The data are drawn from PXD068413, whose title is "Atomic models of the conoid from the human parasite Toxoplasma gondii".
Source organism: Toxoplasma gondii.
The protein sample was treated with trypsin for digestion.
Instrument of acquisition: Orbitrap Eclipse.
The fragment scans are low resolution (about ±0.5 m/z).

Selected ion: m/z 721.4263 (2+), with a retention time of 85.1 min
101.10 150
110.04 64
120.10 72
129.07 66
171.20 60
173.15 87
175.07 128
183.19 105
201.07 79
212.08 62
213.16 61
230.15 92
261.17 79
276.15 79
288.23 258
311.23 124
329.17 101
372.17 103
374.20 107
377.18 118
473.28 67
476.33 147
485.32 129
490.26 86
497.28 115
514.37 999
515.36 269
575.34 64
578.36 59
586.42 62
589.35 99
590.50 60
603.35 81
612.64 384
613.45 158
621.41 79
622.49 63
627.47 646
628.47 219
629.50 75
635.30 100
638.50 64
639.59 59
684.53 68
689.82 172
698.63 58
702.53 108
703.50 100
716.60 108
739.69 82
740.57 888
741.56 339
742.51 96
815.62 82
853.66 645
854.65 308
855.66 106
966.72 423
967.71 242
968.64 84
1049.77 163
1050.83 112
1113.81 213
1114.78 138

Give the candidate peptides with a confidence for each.
VTQM(ox)LLLLPELR (prob. 99%)

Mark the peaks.
- y1, 175.07
- y2, 288.23
- y4, 514.37
- y5, 627.47
- y6, 740.57
- y7, 853.66
- y8, 966.72
- y9, 1113.81
- y10^2+, 621.41
- b2, 201.07
- b3, 329.17
- b4, 476.33
- b5, 589.35
- b6, 702.53
- b7, 815.62
- y4-17, 497.28
- y10-18^2+, 612.64
- b2-18, 183.19
- b3-18, 311.23
- b6-18, 684.53
- a2, 173.15
- y4 isotope, 515.36
- y5 isotope, 628.47
- y6 isotope, 741.56
- y7 isotope, 854.65
- y8 isotope, 967.71
- y9 isotope, 1114.78

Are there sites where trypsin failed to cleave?
Missed sites: 0.

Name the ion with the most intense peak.
m/z 514.37 is y4: the last 4 residues (PELR), charge 1+.

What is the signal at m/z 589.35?
The signal at m/z 589.35 is annotated b5: the first 5 residues (VTQML), charge 1+.

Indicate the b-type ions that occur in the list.
b2, b3, b4, b5, b6 and b7.